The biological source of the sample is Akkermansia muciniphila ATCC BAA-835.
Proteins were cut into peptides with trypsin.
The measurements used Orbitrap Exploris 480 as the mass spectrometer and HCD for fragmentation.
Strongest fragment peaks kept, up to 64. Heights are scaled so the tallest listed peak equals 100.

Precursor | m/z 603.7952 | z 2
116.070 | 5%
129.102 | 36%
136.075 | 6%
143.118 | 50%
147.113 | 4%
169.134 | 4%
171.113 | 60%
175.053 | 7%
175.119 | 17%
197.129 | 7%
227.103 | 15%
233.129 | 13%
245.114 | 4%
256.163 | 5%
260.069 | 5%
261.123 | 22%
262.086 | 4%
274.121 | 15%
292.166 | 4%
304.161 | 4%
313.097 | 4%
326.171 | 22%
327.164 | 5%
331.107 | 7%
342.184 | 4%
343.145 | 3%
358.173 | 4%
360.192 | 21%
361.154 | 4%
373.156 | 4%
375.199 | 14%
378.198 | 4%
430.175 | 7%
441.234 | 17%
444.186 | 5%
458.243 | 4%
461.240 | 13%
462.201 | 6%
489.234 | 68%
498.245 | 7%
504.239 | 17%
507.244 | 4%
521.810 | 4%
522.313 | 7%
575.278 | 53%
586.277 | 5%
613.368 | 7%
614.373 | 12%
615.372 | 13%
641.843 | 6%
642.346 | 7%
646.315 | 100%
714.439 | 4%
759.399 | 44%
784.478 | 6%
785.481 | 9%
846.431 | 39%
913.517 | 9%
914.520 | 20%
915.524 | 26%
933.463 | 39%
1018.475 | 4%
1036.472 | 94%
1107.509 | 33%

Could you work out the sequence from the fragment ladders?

Precursor (2+) at m/z 603.7952: neutral mass 1205.576 Da.

y series, read from the C-terminus, starting from water plus a proton (19.018):
y1 175.119: +156.101 = R
y2 304.161: +129.042 = E
y3 375.199: +71.038 = A
y4 504.239: +129.040 = E
y5 575.278: +71.039 = A
y6 646.315: +71.037 = A
y7 759.399: +113.084 = L/I
y8 846.431: +87.032 = S
y9 933.463: +87.032 = S
y10 1036.472: +103.009 = C
y11 1107.509: +71.037 = A
Difference between MH+ and the last y ion: 99.07 = V

b-ion ladder, read starting at the N-terminus, from a single proton (1.007):
b2 171.113: +170.106 = a gap (could be A + V, or G + L/I, in either order)
b3 274.121: +103.008 = C
b4 361.154: +87.033 = S

The matching peptide is VACSSLAAEAER; 1205.571 Da is its calculated mass. Note that the steps do not separate L from I.

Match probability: 99%
Marked peaks:
y1	175.119
y2	304.161
y3	375.199
y4	504.239
y5	575.278
y6	646.315
y7	759.399
y8	846.431
y9	933.463
y10	1036.472
y11	1107.509
b2	171.113
b3	274.121
b4	361.154
y3-17	358.173
b4-18	343.145
b5-18	430.175
a2	143.118
internal-AC	175.053
internal-LAA	256.163
internal-ACS	262.086